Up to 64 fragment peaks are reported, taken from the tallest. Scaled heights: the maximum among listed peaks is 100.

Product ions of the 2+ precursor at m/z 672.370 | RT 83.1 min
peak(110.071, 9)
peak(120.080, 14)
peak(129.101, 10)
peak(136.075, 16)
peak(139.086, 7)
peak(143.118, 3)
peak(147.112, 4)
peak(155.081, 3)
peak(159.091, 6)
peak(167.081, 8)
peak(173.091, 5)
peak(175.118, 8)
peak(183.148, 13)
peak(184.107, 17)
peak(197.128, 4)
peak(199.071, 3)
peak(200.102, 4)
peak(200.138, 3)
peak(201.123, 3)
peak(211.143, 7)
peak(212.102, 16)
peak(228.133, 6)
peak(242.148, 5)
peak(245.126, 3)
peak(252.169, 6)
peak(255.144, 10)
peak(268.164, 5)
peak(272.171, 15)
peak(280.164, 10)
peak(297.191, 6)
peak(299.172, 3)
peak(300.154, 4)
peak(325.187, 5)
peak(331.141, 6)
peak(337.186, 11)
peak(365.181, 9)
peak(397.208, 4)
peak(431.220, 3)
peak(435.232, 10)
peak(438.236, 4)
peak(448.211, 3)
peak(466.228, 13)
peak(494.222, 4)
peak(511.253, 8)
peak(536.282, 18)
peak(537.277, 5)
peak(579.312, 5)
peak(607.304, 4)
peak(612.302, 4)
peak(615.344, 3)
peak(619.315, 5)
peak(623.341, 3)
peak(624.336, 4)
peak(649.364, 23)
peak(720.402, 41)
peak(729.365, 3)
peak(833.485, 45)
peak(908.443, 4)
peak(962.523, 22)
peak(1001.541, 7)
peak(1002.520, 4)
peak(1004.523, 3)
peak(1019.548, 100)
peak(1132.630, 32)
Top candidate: (cam)-GPLGELALTYPR
Match confidence: likely
Fragment assignments: 136.075 immonium Y; 175.118 y(1); 183.148 internal PL-28; 184.107 a(2); 211.143 internal PL; 212.102 b(2); 255.144 y(2)-17; 268.164 internal PLG; 272.171 y(2); 297.191 a(3); 300.154 internal LGE; 325.187 b(3); 397.208 internal PLGE; 435.232 y(3); 511.253 b(5); 536.282 y(4); 615.344 y(11)(2+); 624.336 b(6); 649.364 y(5); 720.402 y(6); 833.485 y(7); 962.523 y(8); 1001.541 y(9)-18; 1002.520 y(9)-17; 1019.548 y(9); 1132.630 y(10)

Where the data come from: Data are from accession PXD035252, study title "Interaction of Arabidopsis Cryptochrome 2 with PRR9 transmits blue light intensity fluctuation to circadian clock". Sample source (organism): Arabidopsis thaliana. The sample: genotype: PRR9:PRR9-GFP transgenic; material: seedlings; treatment: blue light 40 µmol m-2 s-1; time: 5 h blue light from ZT0 (ZT5); medium: MS medium with 3% sucrose; extract: GFP-Trap immunoprecipitation of PRR9-GFP, on-bead trypsin digest. Digestion was done with trypsin. The instrument was Orbitrap Fusion Lumos, and the fragmentation method was HCD.